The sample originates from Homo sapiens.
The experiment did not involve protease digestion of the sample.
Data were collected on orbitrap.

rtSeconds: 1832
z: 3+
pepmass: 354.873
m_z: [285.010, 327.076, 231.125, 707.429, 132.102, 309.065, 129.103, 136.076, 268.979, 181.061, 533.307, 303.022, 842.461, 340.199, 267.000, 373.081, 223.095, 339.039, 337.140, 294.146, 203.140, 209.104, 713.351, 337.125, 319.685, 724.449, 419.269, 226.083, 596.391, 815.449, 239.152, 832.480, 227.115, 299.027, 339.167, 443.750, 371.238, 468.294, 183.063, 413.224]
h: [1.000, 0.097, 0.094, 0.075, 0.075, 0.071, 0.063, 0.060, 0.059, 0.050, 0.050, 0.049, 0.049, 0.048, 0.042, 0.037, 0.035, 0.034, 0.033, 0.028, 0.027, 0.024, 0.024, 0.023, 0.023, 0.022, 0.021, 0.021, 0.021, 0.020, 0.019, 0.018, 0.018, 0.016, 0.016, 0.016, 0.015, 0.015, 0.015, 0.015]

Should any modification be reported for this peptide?
Yes. To report: cyclisation to pyroglutamate on the N-terminus.

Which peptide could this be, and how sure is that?
[Gln->pyro-Glu]-QNLQKKHAL
How sure: 99%

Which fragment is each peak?
132.102,y1
203.140,y2
226.083,b2
339.167,b3
340.199,y3
419.269,y7++
468.294,y4
596.391,y5
707.429,y6-NH3
724.449,y6
842.461,b7-H2O

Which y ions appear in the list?
y1, y2, y3, y4, y5, y6 and y7.